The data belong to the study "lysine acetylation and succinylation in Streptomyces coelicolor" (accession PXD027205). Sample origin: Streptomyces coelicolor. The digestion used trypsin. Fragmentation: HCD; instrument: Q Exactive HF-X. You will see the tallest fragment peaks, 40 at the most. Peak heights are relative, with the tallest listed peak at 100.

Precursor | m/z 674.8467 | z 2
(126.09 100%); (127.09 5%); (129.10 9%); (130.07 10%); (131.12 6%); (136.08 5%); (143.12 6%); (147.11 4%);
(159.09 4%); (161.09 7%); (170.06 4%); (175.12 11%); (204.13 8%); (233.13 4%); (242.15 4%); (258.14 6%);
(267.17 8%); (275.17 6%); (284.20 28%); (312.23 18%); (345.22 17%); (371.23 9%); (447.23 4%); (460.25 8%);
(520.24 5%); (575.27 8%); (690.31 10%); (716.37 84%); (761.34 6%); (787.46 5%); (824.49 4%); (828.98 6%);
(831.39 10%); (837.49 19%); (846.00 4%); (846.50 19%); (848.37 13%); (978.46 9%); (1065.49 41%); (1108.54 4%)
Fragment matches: y1 +R (175.12) | y4 +GQS (447.23) | y7 +PAT (716.37) | y8 +D (831.39) | y9 +F (978.46) | y10 +S (1065.49) | b2 +IK[+42.0106] (284.20) | b3 +S (371.23) | b2-NH3 (267.17) | int(K[+42.0106]SFD) (520.24) | imm K(ac)-NH3 (126.09) | imm K(ac) (143.12)
Match: IK[+42.0106]SFDPATGQSR (99%)
Mods: acetylation on K2 | Molecular formula: C58H93N17O20 | Monoisotopic mass: 1347.6783 Da | Precursor error: +0.4 ppm | Intensity explained: 58% | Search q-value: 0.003 | Protein: Phage tail sheath family protein (SCO4253, Q9L0N8) | Location: 333-344 | Cleavage: one end was not made by the enzyme | Order not fixed by the main ion series: I1-K2, P6-T8, G9-S11